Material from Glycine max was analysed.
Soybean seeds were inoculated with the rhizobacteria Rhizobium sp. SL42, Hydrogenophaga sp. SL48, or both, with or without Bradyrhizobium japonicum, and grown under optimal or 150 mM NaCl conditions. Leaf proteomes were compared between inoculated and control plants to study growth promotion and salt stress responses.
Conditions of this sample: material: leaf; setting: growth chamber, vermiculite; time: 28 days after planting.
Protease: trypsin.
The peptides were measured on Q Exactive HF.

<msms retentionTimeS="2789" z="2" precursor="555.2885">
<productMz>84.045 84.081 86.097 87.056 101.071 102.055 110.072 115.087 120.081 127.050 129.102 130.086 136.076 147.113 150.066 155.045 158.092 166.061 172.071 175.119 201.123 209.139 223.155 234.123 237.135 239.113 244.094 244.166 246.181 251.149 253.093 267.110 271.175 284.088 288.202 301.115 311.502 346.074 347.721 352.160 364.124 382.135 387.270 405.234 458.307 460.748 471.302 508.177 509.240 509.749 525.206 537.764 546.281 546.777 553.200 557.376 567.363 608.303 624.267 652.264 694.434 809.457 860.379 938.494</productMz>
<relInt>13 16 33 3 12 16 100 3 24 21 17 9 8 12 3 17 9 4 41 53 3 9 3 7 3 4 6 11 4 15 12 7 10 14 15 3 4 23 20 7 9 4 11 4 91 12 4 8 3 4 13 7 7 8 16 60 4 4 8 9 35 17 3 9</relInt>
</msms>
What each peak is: y1 +R = 175.119, y2 +I = 288.202, y3 +V = 387.270, y4 +A = 458.307, y5 +V = 557.376, y6 +H = 694.434, y6 2+ = 347.721, y7 +D = 809.457, y7 2+ = 405.234, b2 +GN = 172.071, b3 +E = 301.115, b5 +DH = 553.200, b6 +V = 652.264, y1-NH3 = 158.092, y2-NH3 = 271.175, y8-H2O 2+ = 460.748, b2-NH3 = 155.045, b3-NH3 = 284.088, a5 = 525.206, prec-H2O 2+ = 546.281, prec-NH3 2+ = 546.777, int(HV-CO) = 209.139, int(HV) = 237.135, int(NE) = 244.094, int(DH) = 253.093, int(DHV) = 352.160, int(EDH-H2O) = 364.124, int(EDH) = 382.135, imm. E-H2O = 84.045, imm. L/I = 86.097, imm. N = 87.056, imm. E = 102.055, imm. H = 110.072
First choice: GNEDHVAVIR
Estimated confidence: 99%
Other candidates: none
Modifications: none
Chemical formula: C46H76N16O16
Monoisotopic mass: 1108.5625 Da
Error: -0.1 ppm
Explained intensity: 72%
Backbone bonds with an ion: 8 of 9
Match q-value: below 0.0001